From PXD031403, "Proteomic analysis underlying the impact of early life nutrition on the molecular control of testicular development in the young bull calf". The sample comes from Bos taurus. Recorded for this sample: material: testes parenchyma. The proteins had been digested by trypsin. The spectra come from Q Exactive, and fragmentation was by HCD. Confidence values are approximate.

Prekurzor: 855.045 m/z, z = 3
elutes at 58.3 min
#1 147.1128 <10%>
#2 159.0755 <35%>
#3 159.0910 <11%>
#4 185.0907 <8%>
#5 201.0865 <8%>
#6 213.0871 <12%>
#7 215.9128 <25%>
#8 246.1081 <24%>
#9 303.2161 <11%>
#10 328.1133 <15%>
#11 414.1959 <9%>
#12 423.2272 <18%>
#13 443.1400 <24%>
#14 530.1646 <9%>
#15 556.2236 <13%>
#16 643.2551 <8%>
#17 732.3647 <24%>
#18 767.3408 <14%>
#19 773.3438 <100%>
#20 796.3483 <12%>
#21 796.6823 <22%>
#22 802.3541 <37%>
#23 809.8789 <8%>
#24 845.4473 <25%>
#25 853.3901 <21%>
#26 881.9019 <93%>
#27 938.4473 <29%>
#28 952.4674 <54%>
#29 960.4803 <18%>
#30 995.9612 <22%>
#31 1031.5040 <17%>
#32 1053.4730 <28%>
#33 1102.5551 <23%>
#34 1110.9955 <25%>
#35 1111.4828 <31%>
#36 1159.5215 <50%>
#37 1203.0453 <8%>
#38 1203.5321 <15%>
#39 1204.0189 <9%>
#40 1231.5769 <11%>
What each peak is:
147.1128  y1
303.2161  y2
732.3647  y6
845.4473  y7
423.2272  y7++
960.4803  y8
1031.5040  y9
1102.5551  y10
1231.5769  y11
809.8789  y14++
853.3901  y15++
881.9019  y16++
938.4473  y17++
995.9612  y18++
1053.4730  y19++
1110.9955  y20++
1159.5215  y21++
773.3438  y21+++
1203.0453  y22++
802.3541  y22+++
159.0755  b2
246.1081  b3
185.0907  int SP
201.0865  int EA
213.0871  int PD
328.1133  int PDD
414.1959  int LGNE
443.1400  int PDDD
556.2236  int PDDDL
159.0910  imm(W)
Likeliest peptide: SASPDDDLGSSNWEAADLGNEERK
ID confidence: very strong, 99%
Not ruled out: none in contention
PTMs: none
Calculated mass: 2562.1106 Da
Matched intensity: 79%
Backbone bonds with an ion: 17 of 23
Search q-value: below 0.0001